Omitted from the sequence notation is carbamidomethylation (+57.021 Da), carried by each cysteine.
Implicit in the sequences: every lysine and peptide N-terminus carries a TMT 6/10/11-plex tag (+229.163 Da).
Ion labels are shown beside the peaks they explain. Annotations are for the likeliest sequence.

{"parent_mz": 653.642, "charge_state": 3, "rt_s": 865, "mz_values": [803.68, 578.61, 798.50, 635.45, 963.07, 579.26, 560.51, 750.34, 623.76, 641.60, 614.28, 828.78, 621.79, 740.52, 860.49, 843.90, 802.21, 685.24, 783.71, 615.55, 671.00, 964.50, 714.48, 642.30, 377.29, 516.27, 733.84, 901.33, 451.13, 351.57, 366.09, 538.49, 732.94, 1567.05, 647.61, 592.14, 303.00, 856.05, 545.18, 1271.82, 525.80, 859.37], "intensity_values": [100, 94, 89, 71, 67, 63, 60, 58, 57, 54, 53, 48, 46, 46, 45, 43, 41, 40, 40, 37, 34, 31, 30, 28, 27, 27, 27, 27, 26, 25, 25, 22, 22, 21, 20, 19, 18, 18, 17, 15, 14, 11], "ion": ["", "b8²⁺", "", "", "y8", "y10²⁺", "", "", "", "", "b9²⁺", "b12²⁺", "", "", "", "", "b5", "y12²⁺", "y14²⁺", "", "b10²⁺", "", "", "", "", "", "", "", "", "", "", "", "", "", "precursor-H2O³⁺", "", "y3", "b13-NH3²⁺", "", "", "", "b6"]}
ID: YPTPNGHCANWEAGR, 99%
Mods: only the fixed ones
Theoretical neutral mass: 1957.9056 Da
Matched intensity: 33%
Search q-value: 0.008
Protein: Phosphatidylinositol-3,5-bisphosphate 3-phosphatase MTMR3 (Mtmr3, Q8K296)
Precursor neutral mass: 1957.904 Da
Order not shown by the fragments: P2-T3, P4-N5, W11-E12, A13-R15

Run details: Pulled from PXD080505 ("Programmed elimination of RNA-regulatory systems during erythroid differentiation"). The study covers Homo sapiens and Mus musculus. Experimental condition: material: sorted blood reticulocytes; method: TMT multiplexed, SPS-MS3 with FAIMS; fraction: BPRP fraction 02. The digesting enzyme was trypsin. Peptides were fragmented with CID. Low-resolution MS/MS; allow 0.5 m/z on fragment masses.